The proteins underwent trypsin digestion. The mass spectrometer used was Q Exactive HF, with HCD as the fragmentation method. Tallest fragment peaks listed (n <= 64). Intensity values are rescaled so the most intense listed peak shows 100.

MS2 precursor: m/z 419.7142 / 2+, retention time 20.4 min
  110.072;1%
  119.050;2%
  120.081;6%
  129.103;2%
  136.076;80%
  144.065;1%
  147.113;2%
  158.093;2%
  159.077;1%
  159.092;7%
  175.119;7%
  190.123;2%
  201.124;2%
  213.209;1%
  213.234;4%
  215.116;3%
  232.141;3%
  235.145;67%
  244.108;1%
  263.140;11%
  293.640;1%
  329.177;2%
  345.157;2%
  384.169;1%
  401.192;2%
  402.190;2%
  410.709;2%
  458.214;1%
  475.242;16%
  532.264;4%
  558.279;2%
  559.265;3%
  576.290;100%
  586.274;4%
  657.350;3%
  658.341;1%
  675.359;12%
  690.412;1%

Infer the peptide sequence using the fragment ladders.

Precursor record: m/z 419.7142 | charge 2+ | neutral mass 837.414 Da.

The y-ion series, read from the C-terminus, with a start of 19.018 (water plus a proton):
y1 175.119: +156.101 = R
y2 232.141: +57.022 = G
y4 475.242: +243.101 = possibly D + Q, or E + N, or G + W (order not shown)
y5 576.290: +101.048 = T
y6 675.359: +99.069 = V
Subtract the last y ion from the whole peptide (MH+): 163.06 = Y

Result: YVT[gap 243.101]GR, incomplete where a mass is shown.

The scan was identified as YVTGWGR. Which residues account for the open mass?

The gap of 243.101 is GW, calculated 243.101.
Whole peptide: calculated 837.413 Da, measured 837.414.

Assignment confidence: 99%
Peak identities: 576.290: y5; 136.076: immonium Y; 235.145: a2; 475.242: y4; 675.359: y6; 263.140: b2; 175.119: y1; 159.092: immonium W; 559.265: y5-NH3; 657.350: y6-H2O; 232.141: y2; 215.116: y2-NH3; 401.192: y3-NH3; 329.177: y6-H2O²⁺; 558.279: y5-H2O; 410.709: precursor-H2O²⁺; 345.157: internal TGW; 158.093: y1-NH3; 201.124: internal VT; 458.214: y4-NH3; 244.108: internal GW; 159.077: internal TG